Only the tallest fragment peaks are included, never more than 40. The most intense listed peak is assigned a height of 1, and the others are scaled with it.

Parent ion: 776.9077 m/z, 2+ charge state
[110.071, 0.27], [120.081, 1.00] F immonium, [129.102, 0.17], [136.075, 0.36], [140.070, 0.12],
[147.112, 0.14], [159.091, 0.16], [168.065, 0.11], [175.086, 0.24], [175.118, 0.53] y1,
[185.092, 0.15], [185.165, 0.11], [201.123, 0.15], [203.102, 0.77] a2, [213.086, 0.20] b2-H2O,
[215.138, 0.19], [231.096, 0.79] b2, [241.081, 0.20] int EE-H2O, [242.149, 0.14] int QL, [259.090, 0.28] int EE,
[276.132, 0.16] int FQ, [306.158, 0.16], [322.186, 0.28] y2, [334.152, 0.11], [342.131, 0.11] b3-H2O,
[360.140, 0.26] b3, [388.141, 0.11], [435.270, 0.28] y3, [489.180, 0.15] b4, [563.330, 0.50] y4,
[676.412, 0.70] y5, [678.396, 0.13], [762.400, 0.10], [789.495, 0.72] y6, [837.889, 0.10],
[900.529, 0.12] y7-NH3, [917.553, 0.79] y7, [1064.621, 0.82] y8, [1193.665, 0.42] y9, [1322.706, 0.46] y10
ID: TEEEFQLLQIFR (prob. 99%)
PTMs: none
Theoretical neutral mass: 1551.7933 Da
Mass error: +4.9 ppm
Matched intensity: 77%
Backbone bonds with an ion: 10 of 11
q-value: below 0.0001
Protein: NLR family member X1 (Nlrx1, Q3TL44)
Residues: 459-470
Protein's organism: Mus musculus

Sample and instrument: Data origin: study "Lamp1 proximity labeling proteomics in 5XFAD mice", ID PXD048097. Sample source (organism): Mus musculus. Experimental condition: treatment: proximity labeling with Lamp1 bait. enzyme=trypsin. How were the spectra acquired? On Q Exactive, using HCD.